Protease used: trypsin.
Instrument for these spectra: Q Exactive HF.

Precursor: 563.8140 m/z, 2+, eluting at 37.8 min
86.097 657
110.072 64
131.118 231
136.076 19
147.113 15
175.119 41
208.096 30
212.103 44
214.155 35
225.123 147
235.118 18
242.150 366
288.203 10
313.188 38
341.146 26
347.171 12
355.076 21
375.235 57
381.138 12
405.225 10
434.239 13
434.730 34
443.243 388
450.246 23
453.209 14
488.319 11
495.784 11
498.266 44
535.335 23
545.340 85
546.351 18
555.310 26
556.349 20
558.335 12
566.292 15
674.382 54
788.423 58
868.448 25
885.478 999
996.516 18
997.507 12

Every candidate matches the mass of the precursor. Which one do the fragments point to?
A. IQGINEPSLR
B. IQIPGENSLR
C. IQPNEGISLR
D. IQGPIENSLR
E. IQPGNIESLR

Option C: IQPNEGISLR.

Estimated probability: 99%
Matched peaks: 86.097 -> Imm-L/I, 175.119 -> y1, 212.103 -> internal-PN, 214.155 -> a2, 225.123 -> b2-NH3, 242.150 -> b2, 288.203 -> y2, 341.146 -> internal-PNE, 375.235 -> y3, 434.239 -> y8-H2O++, 434.730 -> y8-NH3++, 443.243 -> y8++, 488.319 -> y4, 498.266 -> y9-H2O++, 545.340 -> y5, 674.382 -> y6, 788.423 -> y7, 868.448 -> y8-NH3, 885.478 -> y8, 996.516 -> y9-NH3